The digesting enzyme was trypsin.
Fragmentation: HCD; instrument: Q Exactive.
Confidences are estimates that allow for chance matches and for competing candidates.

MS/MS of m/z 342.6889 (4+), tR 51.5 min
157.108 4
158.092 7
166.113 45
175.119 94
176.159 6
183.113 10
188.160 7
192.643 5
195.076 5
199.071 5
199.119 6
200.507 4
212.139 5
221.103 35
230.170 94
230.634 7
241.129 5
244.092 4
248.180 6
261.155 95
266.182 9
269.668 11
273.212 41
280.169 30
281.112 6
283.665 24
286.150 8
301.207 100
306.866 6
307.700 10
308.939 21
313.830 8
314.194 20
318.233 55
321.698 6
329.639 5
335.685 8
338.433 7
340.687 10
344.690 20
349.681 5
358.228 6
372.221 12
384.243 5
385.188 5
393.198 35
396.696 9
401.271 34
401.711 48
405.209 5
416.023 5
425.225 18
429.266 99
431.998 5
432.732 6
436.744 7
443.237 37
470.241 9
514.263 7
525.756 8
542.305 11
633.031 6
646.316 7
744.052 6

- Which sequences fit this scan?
  (tmt)-AQHNEVERR [firm, 99%]

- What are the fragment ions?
  175.119 y1 | 166.113 y2²⁺ | 230.634 y3²⁺ | 280.169 y4²⁺ | 344.690 y5²⁺ | 401.711 y6²⁺ | 470.241 y7²⁺ | 313.830 y7³⁺ | 301.207 b1 | 429.266 b2 | 283.665 b3²⁺ | 340.687 b4²⁺ | 405.209 b5²⁺ | 157.108 y1-H2O | 158.092 y1-NH3 | 314.194 y2-NH3 | 443.237 y3-NH3 | 542.305 y4-NH3 | 335.685 y5-H2O²⁺ | 393.198 y6-NH3²⁺ | 525.756 y8-NH3²⁺ | 396.696 b5-NH3²⁺ | 273.212 a1 | 401.271 a2 | 338.433 prec-NH3⁴⁺ | 244.092 internal-NE | 286.150 internal-ER | 514.263 internal-EVER | 230.170 intact tag

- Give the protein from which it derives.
  Upstream stimulatory factor 1 (USF1, P22415), residues 202 to 210; number of other genes with the same peptide: 1.

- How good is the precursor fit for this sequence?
  m/z calculated: 342.6890. Resulting error: -0.3 ppm.

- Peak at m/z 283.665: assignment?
  You are looking at b3²⁺ at m/z 283.665, which corresponds to the first 3 residues (AQH), charge 2+.

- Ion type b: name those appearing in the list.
  b1, b2, b3, b4 and b5.